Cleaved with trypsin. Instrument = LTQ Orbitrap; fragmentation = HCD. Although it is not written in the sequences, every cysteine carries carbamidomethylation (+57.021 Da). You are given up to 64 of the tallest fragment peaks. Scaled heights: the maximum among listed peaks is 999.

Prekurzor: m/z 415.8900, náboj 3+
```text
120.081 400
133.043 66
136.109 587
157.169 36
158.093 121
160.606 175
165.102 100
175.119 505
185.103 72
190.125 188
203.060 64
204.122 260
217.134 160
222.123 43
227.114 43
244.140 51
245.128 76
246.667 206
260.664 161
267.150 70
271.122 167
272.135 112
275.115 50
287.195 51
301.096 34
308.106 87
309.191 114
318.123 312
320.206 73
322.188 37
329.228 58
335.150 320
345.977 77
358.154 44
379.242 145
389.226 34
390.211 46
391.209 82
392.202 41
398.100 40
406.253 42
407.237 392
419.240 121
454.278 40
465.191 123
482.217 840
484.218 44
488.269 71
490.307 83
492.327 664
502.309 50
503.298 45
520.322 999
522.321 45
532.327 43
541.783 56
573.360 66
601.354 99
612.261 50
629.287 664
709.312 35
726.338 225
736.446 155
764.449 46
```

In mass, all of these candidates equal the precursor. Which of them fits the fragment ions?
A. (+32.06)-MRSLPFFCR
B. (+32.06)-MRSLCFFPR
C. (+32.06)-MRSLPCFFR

Final answer: A, (+32.06)-MRSLPFFCR. Matched fragment ions of the b and y series: 14 for A, 10 for B and 12 for C.

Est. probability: 90%
Annotation:
120.081 imm(F)
133.043 imm(C(cam))
136.109 a1
158.093 y1-NH3
160.606 b2^2
175.119 y1
204.122 b3^2
217.134 int. PF-CO
244.140 int. RS
245.128 int. PF
260.664 b4^2
308.106 int. FC
309.191 b5^2
318.123 y2-NH3
320.206 b2
335.150 y2
379.242 a3
389.226 b3-H2O
390.211 b3-NH3
407.237 b3
454.278 int. RSLP
465.191 y3-NH3
482.217 y3
492.327 a4
502.309 b4-H2O
503.298 b4-NH3
520.322 b4
541.783 y8^2
612.261 y4-NH3
629.287 y4
709.312 y5-NH3
726.338 y5
736.446 a6
764.449 b6